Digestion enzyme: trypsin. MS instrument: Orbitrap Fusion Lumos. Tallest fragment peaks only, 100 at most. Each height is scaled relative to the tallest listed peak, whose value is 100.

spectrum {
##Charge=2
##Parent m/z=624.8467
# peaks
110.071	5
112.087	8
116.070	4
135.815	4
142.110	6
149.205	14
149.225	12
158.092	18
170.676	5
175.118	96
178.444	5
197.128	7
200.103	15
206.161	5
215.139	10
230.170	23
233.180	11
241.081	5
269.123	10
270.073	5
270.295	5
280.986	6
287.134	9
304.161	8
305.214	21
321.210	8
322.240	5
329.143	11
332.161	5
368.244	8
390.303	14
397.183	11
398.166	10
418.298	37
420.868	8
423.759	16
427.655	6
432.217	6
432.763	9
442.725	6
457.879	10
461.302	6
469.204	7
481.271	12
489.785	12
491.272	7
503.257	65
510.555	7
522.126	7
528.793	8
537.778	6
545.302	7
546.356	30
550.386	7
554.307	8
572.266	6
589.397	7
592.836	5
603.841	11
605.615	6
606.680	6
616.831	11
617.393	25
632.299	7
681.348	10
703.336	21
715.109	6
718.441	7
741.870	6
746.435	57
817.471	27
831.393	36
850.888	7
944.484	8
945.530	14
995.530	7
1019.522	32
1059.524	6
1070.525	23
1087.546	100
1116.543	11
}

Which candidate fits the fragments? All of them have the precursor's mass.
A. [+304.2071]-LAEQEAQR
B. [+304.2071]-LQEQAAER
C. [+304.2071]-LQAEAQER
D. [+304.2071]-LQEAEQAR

[+304.2071]-LQAEAQER (C).

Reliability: 99%
Assigned peaks:
112.087 → R-NH3 immonium
158.092 → y1-NH3
175.118 → y1
200.103 → int QA
287.134 → y2-NH3
304.161 → y2
305.214 → whole tag
329.143 → int QAE
390.303 → a1
418.298 → b1
432.217 → y3
503.257 → y4
546.356 → b2
589.397 → a3
617.393 → b3
632.299 → y5
703.336 → y6
718.441 → a4
746.435 → b4
817.471 → b5
831.393 → y7
945.530 → b6